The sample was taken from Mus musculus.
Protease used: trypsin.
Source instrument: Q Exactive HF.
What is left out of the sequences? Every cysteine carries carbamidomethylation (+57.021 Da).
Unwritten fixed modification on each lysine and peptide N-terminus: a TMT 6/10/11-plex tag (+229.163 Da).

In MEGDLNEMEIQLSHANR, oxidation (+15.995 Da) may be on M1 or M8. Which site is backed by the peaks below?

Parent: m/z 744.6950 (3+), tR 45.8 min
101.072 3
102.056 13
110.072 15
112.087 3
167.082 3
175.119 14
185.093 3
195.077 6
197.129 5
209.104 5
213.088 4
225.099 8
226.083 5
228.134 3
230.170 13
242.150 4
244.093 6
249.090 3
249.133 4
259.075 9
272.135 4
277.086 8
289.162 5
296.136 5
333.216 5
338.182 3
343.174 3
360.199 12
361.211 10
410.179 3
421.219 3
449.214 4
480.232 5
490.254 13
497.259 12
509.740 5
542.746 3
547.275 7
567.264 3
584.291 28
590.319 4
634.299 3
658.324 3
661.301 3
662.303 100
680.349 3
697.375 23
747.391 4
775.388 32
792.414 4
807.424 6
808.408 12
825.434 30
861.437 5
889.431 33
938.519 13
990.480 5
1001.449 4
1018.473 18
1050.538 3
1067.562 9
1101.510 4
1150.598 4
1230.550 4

b4 at 662.303, b5 at 775.388 and b6 at 889.431 can be explained by M8 but not by M1. With the modification at M8, the peptide reads MEGDLNEM(ox)EIQLSHANR.

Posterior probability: 99%
Labelled peaks:
ion	m/z
Q immonium	101.072
E immonium	102.056
H immonium	110.072
R-NH3 immonium	112.087
y1	175.119
internal HA	209.104
internal SH	225.099
internal NE-H2O	226.083
internal LN	228.134
cleaved tag	230.170
internal IQ	242.150
internal NE	244.093
internal EM(ox)-CO	249.090
y4++	249.133
internal EM(ox)-H2O	259.075
y2-NH3	272.135
internal EM(ox)	277.086
y2	289.162
internal SHA	296.136
a1	333.216
internal LSH	338.182
y3-NH3	343.174
y3	360.199
b1	361.211
internal SHAN	410.179
y4-NH3	480.232
b2	490.254
y4	497.259
b3	547.275
y5-NH3	567.264
y5	584.291
b4	662.303
y6-NH3	680.349
y6	697.375
a5	747.391
b5	775.388
y7-H2O	807.424
y7-NH3	808.408
y7	825.434
a6	861.437
b6	889.431
y8	938.519
a7	990.480
b7-NH3	1001.449
b7	1018.473
y9-NH3	1050.538
y9	1067.562
b8-CH4SO	1101.510
y10-CH4SO	1150.598
b9-CH4SO	1230.550